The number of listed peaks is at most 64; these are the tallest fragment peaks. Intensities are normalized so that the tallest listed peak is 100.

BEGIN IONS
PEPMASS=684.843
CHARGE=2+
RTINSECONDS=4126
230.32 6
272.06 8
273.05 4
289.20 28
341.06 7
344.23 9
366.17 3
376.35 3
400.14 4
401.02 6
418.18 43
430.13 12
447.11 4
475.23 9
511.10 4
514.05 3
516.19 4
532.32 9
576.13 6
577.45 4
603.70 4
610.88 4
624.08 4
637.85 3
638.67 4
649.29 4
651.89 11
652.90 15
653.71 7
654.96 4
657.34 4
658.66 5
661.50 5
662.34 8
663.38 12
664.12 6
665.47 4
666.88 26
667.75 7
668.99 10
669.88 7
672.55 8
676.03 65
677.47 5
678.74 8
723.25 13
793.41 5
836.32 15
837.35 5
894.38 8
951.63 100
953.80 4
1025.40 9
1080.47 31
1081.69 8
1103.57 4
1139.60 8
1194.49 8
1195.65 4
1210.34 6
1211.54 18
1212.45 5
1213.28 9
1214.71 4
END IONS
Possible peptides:
  [TMT6plex]-NMTFIDENR	0.99
Mods: a TMT 6/10/11-plex tag on the N-terminus; Chemical formula: C55[13C]4H94N15[15N]O19S; Share of listed intensity explained: 55%; Bonds covered: 8 of 8; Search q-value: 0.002; Species: Mus musculus; Precursor neutral mass: 1367.671 Da; Residues whose order the peaks leave open: none
Annotation: 272.06 = y2-17; 289.20 = y2; 344.23 = b1; 400.14 = y3-18; 418.18 = y3; 475.23 = b2; 516.19 = y4-17; 576.13 = b3; 676.03 = prec-18^2; 723.25 = b4; 793.41 = y6; 836.32 = b5; 837.35 = b5 isotope; 894.38 = y7; 951.63 = b6; 1025.40 = y8; 1080.47 = b7; 1194.49 = b8; 1195.65 = b8 isotope

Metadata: Species in the dataset: Homo sapiens and Mus musculus. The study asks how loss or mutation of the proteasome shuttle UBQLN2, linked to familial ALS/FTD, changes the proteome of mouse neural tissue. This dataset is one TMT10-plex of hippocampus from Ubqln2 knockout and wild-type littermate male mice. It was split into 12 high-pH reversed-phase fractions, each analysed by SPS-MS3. Recorded for this sample: material: hippocampus; tmt channels: Ubqln2 knockout and wild type littermates mixed; method: TMT10-plex SPS-MS3, Orbitrap Fusion; fraction: 3. Proteins were digested with trypsin. Fragmentation mode: CID. Fragment tolerance: 0.5 m/z.